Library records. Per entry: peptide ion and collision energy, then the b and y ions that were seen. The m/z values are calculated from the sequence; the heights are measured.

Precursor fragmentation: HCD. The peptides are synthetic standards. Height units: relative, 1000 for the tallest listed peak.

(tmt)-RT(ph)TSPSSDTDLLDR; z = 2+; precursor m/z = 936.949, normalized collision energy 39
* 175.119=1000 y1
* 290.146=60 y2
* 386.271=200 b1
* 403.230=80 y3
* 516.314=750 y4
* 571.258=60 b8^2+
* 631.341=30 y5
* 679.295=60 b10^2+
* 732.389=340 y6
* 847.416=40 y7
* 1026.482=70 b7
* 1118.532=130 y10
* 1205.564=70 y11
* 1242.557=80 b9
* 1306.612=110 y12

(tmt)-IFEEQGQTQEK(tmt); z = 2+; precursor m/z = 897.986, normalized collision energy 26
* 343.254=1000 b1
* 376.276=730 y1
* 490.323=360 b2
* 505.318=310 y2
* 524.285=10 y7^2+
* 619.365=530 b3
* 633.377=250 y3
* 726.862=30 y10^2+
* 734.425=360 y4
* 748.408=530 b4
* 862.483=150 y5
* 876.466=580 b5
* 919.505=550 y6
* 933.488=140 b6
* 1047.563=330 y7
* 1061.547=210 b7
* 1162.594=120 b8
* 1176.606=310 y8
* 1290.653=110 b9
* 1305.648=210 y9
* 1419.695=210 b10
* 1452.717=510 y10

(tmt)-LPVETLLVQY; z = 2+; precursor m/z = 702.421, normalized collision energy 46
* 182.081=170 y1
* 310.140=20 y2
* 343.254=910 b1
* 409.208=90 y3
* 440.307=100 b2
* 522.292=40 y4
* 539.375=490 b3
* 668.418=920 b4
* 769.466=1000 b5
* 882.550=280 b6
* 995.634=40 b7

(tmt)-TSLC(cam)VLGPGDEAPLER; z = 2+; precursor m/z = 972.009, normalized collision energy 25
* 175.119=490 y1
* 304.162=40 y2
* 331.218=300 b1
* 417.246=30 y3
* 418.250=200 b2
* 514.298=290 y4
* 531.334=340 b3
* 585.336=570 y5
* 691.365=360 b4
* 714.378=1000 y6
* 790.433=590 b5
* 886.427=40 y8
* 903.517=940 b6
* 960.539=500 b7
* 983.479=410 y9
* 1040.501=840 y10
* 1153.585=400 y11
* 1229.640=550 b10
* 1252.653=130 y12
* 1358.682=230 b11
* 1412.684=200 y13
* 1429.719=190 b12
* 1525.768=70 y14
* 1526.772=30 b13
* 1612.800=120 y15
* 1768.899=90 b15

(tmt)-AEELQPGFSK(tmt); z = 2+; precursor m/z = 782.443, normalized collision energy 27
* 301.207=110 b1
* 376.276=90 y1
* 430.250=130 b2
* 463.308=110 y2
* 559.292=260 b3
* 610.376=40 y3
* 667.398=60 y4
* 672.377=270 b4
* 764.450=1000 y5
* 800.435=740 b5
* 892.509=120 y6
* 897.488=20 b6
* 954.509=30 b7
* 1005.593=110 y7
* 1101.578=40 b8
* 1134.636=60 y8
* 1188.610=30 b9
* 1263.678=50 y9

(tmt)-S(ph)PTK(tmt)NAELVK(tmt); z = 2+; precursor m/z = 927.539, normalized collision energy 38
* 376.276=880 y1
* 397.169=310 b1
* 475.344=270 y2
* 588.428=330 y3
* 630.408=100 y7^2+
* 633.828=40 b7^2+
* 680.932=30 y8^2+
* 690.370=20 b8^2+
* 717.471=140 y4
* 729.458=1000 y9^2+
* 788.508=140 y5
* 902.551=200 y6
* 952.527=20 b4
* 1259.809=30 y7
* 1457.909=110 y9

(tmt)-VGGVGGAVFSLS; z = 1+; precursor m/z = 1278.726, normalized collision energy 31
* 329.239=380 b1
* 386.260=160 b2
* 443.282=310 b3
* 453.234=40 y4
* 542.350=520 b4
* 552.303=10 y5
* 599.371=260 b5
* 656.393=340 b6
* 680.361=10 y7
* 727.430=1000 b7
* 826.498=940 b8
* 950.494=30 y11
* 973.567=530 b9
* 1060.599=480 b10
* 1173.683=230 b11

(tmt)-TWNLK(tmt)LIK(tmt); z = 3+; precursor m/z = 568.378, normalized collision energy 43
* 331.218=500 b1
* 376.276=1000 y1
* 480.355=170 y4^2+
* 489.360=540 y2
* 517.297=170 b2
* 536.897=180 y5^2+
* 551.345=550 b5^2+
* 593.918=320 y6^2+
* 602.444=490 y3
* 607.887=280 b6^2+
* 631.340=340 b3
* 664.429=160 b7^2+
* 686.958=330 y7^2+
* 744.424=200 b4
* 959.702=50 y4
* 1101.682=30 b5
* 1214.766=40 b6

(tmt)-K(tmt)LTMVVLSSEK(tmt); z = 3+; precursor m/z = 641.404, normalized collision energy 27
* 350.760=30 b2^2+
* 376.276=160 y1
* 396.737=40 y5^2+
* 401.284=120 b3^2+
* 466.804=210 b4^2+
* 505.318=120 y2
* 516.338=600 b5^2+
* 565.872=1000 b6^2+
* 592.350=340 y3
* 622.414=910 b7^2+
* 665.930=450 b8^2+
* 679.382=670 y4
* 709.446=60 b9^2+
* 773.968=80 b10^2+
* 792.466=330 y5
* 891.535=150 y6
* 990.603=40 y7
* 1031.669=60 b5

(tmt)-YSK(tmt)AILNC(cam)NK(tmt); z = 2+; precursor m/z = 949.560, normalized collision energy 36
* 376.276=620 y1
* 393.234=440 b1
* 480.266=170 b2
* 490.319=280 y2
* 650.349=420 y3
* 704.905=140 b8^2+
* 709.931=170 y8^2+
* 753.447=470 y9^2+
* 764.392=540 y4
* 837.523=720 b3
* 877.476=890 y5
* 908.561=920 b4
* 990.560=430 y6
* 1021.645=1000 b5
* 1061.598=550 y7
* 1134.729=430 b6
* 1248.772=370 b7
* 1505.887=280 y9
* 1522.845=160 b9